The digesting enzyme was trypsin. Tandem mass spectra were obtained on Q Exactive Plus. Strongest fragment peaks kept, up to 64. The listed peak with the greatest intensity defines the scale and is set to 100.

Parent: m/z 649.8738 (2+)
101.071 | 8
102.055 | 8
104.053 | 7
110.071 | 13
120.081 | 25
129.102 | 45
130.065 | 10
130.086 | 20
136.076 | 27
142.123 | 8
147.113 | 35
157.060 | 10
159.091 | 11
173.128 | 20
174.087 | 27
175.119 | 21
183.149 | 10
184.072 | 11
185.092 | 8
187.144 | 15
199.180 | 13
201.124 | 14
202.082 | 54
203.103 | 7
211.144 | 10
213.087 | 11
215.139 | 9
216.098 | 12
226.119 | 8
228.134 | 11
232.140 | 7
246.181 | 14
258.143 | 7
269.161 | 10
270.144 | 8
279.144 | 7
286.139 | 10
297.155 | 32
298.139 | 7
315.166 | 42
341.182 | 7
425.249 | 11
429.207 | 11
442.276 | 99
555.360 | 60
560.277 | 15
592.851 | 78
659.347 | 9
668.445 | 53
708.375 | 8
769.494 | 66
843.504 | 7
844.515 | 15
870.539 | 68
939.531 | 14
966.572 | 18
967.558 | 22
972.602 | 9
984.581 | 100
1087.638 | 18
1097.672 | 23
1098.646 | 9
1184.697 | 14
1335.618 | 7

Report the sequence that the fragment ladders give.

A precursor at m/z 649.8738 with charge 2+ means a neutral mass of 1297.733 Da.

y series (read from the C-terminus; start 19.018, water plus a proton):
y1 175.119: +156.101 = R
y2 232.140: +57.021 = G
y4 442.276: +210.136 = a gap that could be L/I + P
y5 555.360: +113.084 = L/I
y6 668.445: +113.085 = L/I
y7 769.494: +101.049 = T
y8 870.539: +101.045 = T
y9 984.581: +114.042 = N
y10 1097.672: +113.091 = L/I
y11 1184.697: +87.025 = S
From the final y ion to the full peptide (MH+): 114.04 = N

b ladder (N-terminus first), start = proton (1.007):
b2 202.082: +201.075 = a gap that could be N + S
b3 315.166: +113.084 = L/I
b4 429.207: +114.041 = N

These steps get as far as NSLNTTLL{210.136}GR, leaving the gaps open. Any L could be I.

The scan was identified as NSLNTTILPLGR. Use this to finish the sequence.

Gap 210.136 -> PL (210.137)
Whole peptide: calculated 1297.735 Da, measured 1297.733.

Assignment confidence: secure
Marked peaks: 175.119 [y1], 232.140 [y2], 442.276 [y4], 555.360 [y5], 668.445 [y6], 769.494 [y7], 870.539 [y8], 984.581 [y9], 1097.672 [y10], 1184.697 [y11], 592.851 [y11^2+], 202.082 [b2], 315.166 [b3], 429.207 [b4], 425.249 [y4-17], 966.572 [y9-18], 967.558 [y9-17], 184.072 [b2-18], 297.155 [b3-18], 298.139 [b3-17], 174.087 [a2], 173.128 [internal SL-28], 183.149 [internal LP-28], 185.092 [internal TT-18], 187.144 [internal TI-28], 201.124 [internal SL], 203.103 [internal TT], 211.144 [internal LP], 215.139 [internal TI], 216.098 [internal NT], 228.134 [internal LN]